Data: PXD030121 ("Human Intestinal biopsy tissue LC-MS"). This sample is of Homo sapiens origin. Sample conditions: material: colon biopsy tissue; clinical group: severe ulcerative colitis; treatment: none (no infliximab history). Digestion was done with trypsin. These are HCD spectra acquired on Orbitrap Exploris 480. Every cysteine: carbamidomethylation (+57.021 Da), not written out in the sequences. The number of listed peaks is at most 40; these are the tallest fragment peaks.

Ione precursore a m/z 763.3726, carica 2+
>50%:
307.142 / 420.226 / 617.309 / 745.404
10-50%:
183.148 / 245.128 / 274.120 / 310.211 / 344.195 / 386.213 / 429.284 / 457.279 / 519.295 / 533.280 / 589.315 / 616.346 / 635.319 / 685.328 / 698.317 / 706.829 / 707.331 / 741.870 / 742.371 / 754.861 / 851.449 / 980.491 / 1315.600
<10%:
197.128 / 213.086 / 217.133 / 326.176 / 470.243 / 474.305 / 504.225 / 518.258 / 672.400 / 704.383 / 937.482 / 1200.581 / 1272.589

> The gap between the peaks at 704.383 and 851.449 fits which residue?
The gap amounts to 147.066; the matching residue is phenylalanine (F) at residue mass 147.068.

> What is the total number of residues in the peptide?
A total of 12 residues.

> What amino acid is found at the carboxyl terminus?
R = arginine.

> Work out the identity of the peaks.
y3: 386.213
y4: 533.280
y5: 704.383
y6: 851.449
y7: 980.491
y9: 1200.581
y10: 1315.600
y11++: 706.829
y11-NH3++: 698.317
a2: 183.148
parent-NH3++: 754.861
y11++ iso1: 707.331

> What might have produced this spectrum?
LPDGYEFK[Carbamyl]FPNR (prob. 90%)

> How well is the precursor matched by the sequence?
The mass error is -3.6 ppm, as the calculated m/z is 763.3753.

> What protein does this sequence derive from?
Galectin-1 (LGALS1, P09382), residues 101 to 112.

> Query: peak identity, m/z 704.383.
The peak at m/z 704.383 is the ion y5, which here means the last 5 residues (KFPNR), charge 1+.

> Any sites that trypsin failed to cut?
Zero missed sites.